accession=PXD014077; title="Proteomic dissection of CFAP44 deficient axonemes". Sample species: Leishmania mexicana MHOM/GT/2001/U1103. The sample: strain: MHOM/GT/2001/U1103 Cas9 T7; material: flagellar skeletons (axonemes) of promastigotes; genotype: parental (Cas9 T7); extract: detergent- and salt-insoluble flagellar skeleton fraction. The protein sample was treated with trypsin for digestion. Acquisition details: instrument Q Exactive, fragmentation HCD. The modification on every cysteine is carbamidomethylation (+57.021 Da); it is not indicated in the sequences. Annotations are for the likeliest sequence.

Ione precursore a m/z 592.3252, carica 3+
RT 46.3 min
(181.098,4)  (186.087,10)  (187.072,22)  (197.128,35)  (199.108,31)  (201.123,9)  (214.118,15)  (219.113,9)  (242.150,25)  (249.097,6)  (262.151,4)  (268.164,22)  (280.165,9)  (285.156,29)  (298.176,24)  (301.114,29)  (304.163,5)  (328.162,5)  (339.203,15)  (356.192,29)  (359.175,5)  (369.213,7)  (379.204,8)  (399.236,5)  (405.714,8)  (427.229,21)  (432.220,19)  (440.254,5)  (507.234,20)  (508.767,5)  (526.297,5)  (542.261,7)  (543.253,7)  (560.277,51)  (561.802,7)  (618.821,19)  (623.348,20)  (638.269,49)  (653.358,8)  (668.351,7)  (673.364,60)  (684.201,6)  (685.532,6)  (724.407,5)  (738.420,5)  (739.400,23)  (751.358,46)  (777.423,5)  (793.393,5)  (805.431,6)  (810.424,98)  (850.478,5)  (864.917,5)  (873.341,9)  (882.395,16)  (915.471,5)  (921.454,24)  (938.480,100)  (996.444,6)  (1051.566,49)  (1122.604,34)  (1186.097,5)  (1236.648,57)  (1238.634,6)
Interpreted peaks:
  304.163 y2 +ER
  432.220 y3 +Q
  560.277 y4 +Q
  673.364 y5 +I
  810.424 y6 +H
  405.714 y6(2+)
  938.480 y7 +Q
  1051.566 y8 +L
  1122.604 y9 +A
  561.802 y9(2+)
  1236.648 y10 +N
  618.821 y10(2+)
  668.351 y11(2+) +V
  739.400 y13(2+) +AA
  199.108 b2 +TP
  298.176 b3 +V
  369.213 b4 +A
  440.254 b5 +A
  653.358 b7 +VN
  724.407 b8 +A
  542.261 y4-H2O
  543.253 y4-NH3
  793.393 y6-NH3
  921.454 y7-NH3
  181.098 b2-H2O
  280.165 b3-H2O
  186.087 internal-NA
  197.128 internal-PV
  214.118 internal-VN
  242.150 internal-LQ
  268.164 internal-PVA
  285.156 internal-AVN
  339.203 internal-PVAA
  356.192 internal-AAVN
  427.229 internal-NALQ
Suggested sequence: TPVAAVNALQHIQQER
Certainty: near certain
Mods: none | Molecular formula: C76H127N25O24 | Precursor error: +2.9 ppm | Share of listed intensity explained: 72% | Bond coverage: 13 of 15 | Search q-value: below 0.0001 | Protein: Uncharacterized protein (LMXM_06_0330, E9AKR1) | Species: Leishmania mexicana | Precursor neutral mass: 1773.954 Da
Probable co-eluting peptide: DANMLMNMSR [z=2] - b2 187.072, y2 262.151, b3 301.114, y4 507.234, y6 751.358, y7 882.395, y8 996.444